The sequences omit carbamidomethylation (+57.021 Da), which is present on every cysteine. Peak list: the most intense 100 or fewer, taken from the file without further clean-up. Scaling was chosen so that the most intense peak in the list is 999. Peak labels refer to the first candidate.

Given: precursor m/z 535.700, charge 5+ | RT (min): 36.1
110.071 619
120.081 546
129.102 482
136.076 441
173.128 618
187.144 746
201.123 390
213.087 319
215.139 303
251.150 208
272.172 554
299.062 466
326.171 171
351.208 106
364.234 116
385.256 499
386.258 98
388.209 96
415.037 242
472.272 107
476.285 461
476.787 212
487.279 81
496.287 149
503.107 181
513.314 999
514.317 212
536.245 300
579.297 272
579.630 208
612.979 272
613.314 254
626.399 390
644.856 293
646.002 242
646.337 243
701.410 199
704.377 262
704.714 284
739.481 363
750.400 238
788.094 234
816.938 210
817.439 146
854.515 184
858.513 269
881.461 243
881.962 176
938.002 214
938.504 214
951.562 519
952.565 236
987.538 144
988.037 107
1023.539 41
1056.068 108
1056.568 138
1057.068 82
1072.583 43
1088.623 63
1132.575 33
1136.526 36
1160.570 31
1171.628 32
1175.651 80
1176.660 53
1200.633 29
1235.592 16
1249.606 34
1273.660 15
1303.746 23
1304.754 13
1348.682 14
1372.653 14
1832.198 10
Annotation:
| m/z | ion |
|---|---|
| 110.07 | immonium H |
| 173.13 | a2 |
| 187.14 | int TL-CO |
| 201.12 | b2 |
| 213.09 | int PD |
| 215.14 | int TL |
| 251.15 | int LH |
| 272.17 | y2 |
| 326.17 | int PDL |
| 351.21 | b6²⁺ |
| 364.23 | int LLH |
| 385.26 | y3 |
| 386.26 | y3 isotope |
| 388.21 | int LHH |
| 476.29 | y8²⁺ |
| 476.79 | y8²⁺ isotope |
| 487.28 | int LHHV |
| 496.29 | y4-NH3 |
| 513.31 | y4 |
| 514.32 | y4 isotope |
| 626.40 | y5 |
| 646.00 | b17³⁺ |
| 646.34 | b17³⁺ isotope |
| 701.41 | b6 |
| 704.38 | y18³⁺ |
| 704.71 | y18³⁺ isotope |
| 739.48 | y6 |
| 816.94 | y14²⁺ |
| 817.44 | y14²⁺ isotope |
| 854.52 | y7 |
| 881.46 | y15²⁺ |
| 881.96 | y15²⁺ isotope |
| 938.00 | y16²⁺ |
| 938.50 | y16²⁺ isotope |
| 951.56 | y8 |
| 952.57 | y8 isotope |
| 987.54 | y17²⁺ |
| 988.04 | y17²⁺ isotope |
| 1056.07 | y18²⁺ |
| 1056.57 | y18²⁺ isotope |
| 1057.07 | y18²⁺ 2nd isotope |
| 1072.58 | b19-H2O²⁺ |
| 1088.62 | y9 |
| 1175.65 | y10 |
| 1176.66 | y10 isotope |
| 1303.75 | y11 |
| 1304.75 | y11 isotope |
Proposed sequence: VTLLHHVLEEAEKSHPDLLQLPR - very high
Modifications: none
Molecular formula: C120H196N34O35
Calculated monoisotopic mass: 2673.4602 Da
Explained intensity: 70%
Cleavages seen: 16 of 22
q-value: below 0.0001
Protein: Inverted formin-2 (INF2, Q27J81)
Position in protein: 798-820

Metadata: Biological source: Homo sapiens. Protease used: trypsin. The peptide ions were fragmented by HCD.